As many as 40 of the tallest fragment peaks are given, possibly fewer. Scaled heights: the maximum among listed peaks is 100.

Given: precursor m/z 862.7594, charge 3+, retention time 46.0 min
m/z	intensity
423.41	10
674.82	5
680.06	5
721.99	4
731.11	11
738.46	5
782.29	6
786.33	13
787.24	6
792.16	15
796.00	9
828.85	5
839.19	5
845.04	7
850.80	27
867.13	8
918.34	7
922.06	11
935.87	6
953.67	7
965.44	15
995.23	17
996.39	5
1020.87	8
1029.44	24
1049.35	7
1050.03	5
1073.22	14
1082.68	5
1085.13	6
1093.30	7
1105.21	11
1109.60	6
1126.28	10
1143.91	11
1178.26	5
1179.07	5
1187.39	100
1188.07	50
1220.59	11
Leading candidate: LVSTQQSSSSVDKIMEDASGIFEK
ID confidence: very high
Alternative assignments: -
Mods: none
Molecular formula: C109H180N28O42S
Error: +1.3 ppm
Share of listed intensity explained: 51%
Bond coverage: 11 of 23
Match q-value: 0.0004
Protein match: Amino acid ABC transporter substrate-binding protein (PAAT family) (C8U37_101158, A0A2T5IR90)
Protein positions: 146-169
Protein's organism: Trichococcus patagoniensis
Precursor neutral mass: 2585.256 Da
Peak annotations:
680.06  y6
995.23  y9
1126.28  y10
922.06  y17++
965.44  y18++
1029.44  y19++
1093.30  y20++
1143.91  y21++
1187.39  y22++
792.16  y22+++
731.11  b14++
1082.68  b21++
1220.59  b23++
782.29  y14-H2O++
996.39  y9 isotope

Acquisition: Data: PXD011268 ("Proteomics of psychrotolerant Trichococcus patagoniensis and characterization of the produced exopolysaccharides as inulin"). The analysed material came from Trichococcus patagoniensis. Sample details: strain: DSM 18806T; material: cells; treatment: growth at 30 °C; extract: French press lysate, in-gel tryptic digest; fraction: gel slice c. Digestion of the proteins employed trypsin. Setup: LTQ Orbitrap, CID. MS2 resolution: low (0.5 m/z tolerance).